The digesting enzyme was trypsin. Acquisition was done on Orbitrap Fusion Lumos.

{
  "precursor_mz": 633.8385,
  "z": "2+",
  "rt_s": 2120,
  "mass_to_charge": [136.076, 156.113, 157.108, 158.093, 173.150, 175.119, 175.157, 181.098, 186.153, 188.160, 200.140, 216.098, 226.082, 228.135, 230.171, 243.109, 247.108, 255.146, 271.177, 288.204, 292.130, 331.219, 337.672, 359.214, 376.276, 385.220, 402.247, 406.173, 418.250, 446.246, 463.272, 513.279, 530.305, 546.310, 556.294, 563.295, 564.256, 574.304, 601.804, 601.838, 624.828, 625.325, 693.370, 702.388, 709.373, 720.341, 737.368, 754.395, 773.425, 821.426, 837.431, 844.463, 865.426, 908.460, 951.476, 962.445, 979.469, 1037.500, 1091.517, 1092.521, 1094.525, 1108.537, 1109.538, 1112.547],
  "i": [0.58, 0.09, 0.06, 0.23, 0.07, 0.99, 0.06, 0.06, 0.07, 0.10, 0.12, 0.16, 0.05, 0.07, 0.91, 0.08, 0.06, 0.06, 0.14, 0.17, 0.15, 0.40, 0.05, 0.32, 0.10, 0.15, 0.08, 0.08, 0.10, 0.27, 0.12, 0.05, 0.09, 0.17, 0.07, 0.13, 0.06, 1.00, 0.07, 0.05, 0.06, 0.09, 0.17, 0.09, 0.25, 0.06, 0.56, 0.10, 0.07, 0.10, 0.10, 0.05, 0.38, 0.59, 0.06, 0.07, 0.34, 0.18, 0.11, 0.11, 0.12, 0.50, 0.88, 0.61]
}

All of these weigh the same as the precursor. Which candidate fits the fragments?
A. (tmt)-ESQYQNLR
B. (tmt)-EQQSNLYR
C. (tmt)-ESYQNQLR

A, peptide (tmt)-ESQYQNLR. Series b and y, matched ions: 13 for A, 3 for B and 9 for C.

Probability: 99%
Fragment matches: imm. Y 136.076 | y1-H2O 157.108 | y1-NH3 158.093 | y1 175.119 | int NL-CO 200.140 | int SQ 216.098 | int NL 228.135 | cleaved tag 230.171 | int QN 243.109 | y2-NH3 271.177 | y2 288.204 | int QY 292.130 | a1 331.219 | b1 359.214 | y3-NH3 385.220 | y3 402.247 | int YQN 406.173 | a2 418.250 | b2 446.246 | y4-NH3 513.279 | y4 530.305 | a3 546.310 | b3-H2O 556.294 | b3 574.304 | precursor-H2O 2+ 624.828 | precursor-NH3 2+ 625.325 | y5 693.370 | a4 709.373 | b4-NH3 720.341 | b4 737.368 | y6 821.426 | a5 837.431 | b5 865.426 | y7 908.460 | a6 951.476 | b6-NH3 962.445 | b6 979.469
Probably mixed in: (tmt)-TIEEAAC(cam)SR, 2+, precursor 633.32. Ions: y5 564.256 | b4 702.388 | b5 773.425 | b6 844.463